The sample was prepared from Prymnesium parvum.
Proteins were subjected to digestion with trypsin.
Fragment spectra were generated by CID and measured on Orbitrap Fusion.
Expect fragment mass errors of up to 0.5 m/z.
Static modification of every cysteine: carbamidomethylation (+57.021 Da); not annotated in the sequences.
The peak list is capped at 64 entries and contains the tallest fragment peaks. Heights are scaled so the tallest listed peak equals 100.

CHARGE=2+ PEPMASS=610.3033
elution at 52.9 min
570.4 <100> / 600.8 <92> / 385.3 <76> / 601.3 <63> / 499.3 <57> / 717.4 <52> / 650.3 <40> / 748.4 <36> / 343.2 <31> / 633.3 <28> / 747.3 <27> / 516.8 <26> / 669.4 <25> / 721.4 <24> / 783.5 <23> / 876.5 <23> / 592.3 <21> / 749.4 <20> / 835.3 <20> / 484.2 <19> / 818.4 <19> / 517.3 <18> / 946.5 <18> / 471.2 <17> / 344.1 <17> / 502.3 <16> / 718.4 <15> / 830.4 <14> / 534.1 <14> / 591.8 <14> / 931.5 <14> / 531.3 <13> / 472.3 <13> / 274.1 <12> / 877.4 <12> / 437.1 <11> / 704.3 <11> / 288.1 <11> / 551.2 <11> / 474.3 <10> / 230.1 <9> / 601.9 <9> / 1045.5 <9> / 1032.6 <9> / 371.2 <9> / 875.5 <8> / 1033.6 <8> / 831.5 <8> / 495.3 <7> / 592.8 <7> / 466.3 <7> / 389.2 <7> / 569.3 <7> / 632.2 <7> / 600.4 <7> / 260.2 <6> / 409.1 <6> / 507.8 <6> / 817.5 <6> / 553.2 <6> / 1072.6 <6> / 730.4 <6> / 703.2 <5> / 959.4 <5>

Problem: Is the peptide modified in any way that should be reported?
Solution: No, none.

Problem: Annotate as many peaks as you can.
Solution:
274.1: b3
288.1: y2
385.3: y3
409.1: a4
437.1: b4
499.3: y4
534.1: b5-NH3
551.2: b5
570.4: y5
600.8: precursor-H2O^2
632.2: b6-H2O
633.3: b6-NH3
650.3: b6
669.4: y6
703.2: b7-H2O
704.3: b7-NH3
721.4: b7
783.5: y7
817.5: b8-H2O
818.4: b8-NH3
835.3: b8
946.5: y8
1045.5: b10

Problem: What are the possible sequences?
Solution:
1) SGEYNVANPIR, high

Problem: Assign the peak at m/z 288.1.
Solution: The signal at m/z 288.1 is annotated y2: the last 2 residues (IR), charge 1+.

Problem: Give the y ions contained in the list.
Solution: y2, y3, y4, y5, y6, y7 and y8.